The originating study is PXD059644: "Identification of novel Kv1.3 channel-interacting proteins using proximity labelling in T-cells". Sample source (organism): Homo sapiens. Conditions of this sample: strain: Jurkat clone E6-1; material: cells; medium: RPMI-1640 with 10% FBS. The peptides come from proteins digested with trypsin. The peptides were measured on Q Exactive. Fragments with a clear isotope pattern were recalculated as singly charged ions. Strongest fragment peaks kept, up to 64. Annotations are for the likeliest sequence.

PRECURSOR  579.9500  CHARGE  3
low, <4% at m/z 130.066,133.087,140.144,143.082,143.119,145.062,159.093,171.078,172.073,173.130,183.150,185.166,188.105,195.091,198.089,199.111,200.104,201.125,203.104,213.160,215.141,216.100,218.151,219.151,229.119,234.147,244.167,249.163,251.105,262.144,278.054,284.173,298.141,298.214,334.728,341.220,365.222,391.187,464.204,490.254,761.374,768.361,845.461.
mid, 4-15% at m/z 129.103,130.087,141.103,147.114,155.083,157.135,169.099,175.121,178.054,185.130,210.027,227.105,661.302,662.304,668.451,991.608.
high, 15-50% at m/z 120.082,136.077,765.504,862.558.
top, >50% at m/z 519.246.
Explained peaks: -
Proposed peptide: unidentified